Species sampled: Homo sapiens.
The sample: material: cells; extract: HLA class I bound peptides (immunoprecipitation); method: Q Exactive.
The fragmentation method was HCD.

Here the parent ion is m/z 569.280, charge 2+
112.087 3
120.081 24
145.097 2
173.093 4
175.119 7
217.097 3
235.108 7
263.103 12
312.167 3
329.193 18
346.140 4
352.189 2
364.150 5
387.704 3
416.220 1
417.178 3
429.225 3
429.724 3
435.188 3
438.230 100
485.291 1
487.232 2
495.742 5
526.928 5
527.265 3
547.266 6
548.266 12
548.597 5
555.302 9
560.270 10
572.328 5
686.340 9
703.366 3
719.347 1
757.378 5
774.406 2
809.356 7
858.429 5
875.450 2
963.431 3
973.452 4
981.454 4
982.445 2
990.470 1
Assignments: 175.119 -> y1 +R | 329.193 -> y3 +PG | 485.291 -> y4 +R | 572.328 -> y5 +S | 703.366 -> y6 +M | 352.189 -> y6^2 | 774.406 -> y7 +A | 387.704 -> y7^2 | 875.450 -> y8 +T | 438.230 -> y8^2 | 990.470 -> y9 +D | 495.742 -> y9^2 | 263.103 -> b2 +FD | 364.150 -> b3 +T | 435.188 -> b4 +A | 809.356 -> b7 +MSR | 963.431 -> b9 +PG | 312.167 -> y3-NH3 | 555.302 -> y5-NH3 | 686.340 -> y6-NH3 | 757.378 -> y7-NH3 | 858.429 -> y8-NH3 | 429.225 -> y8-H2O^2 | 429.724 -> y8-NH3^2 | 973.452 -> y9-NH3 | 487.232 -> y9-NH3^2 | 346.140 -> b3-H2O | 417.178 -> b4-H2O | 235.108 -> a2 | 560.270 -> precursor-H2O^2 | 145.097 -> int. TA-CO | 173.093 -> int. TA | 112.087 -> imm(R-NH3) | 120.081 -> imm(F)
Candidates, best first:
#1 FDTAMSRPGR | firm
Calculated monoisotopic mass: 1136.5397 Da; Intensity explained: 87%; Neutral mass: 1136.545 Da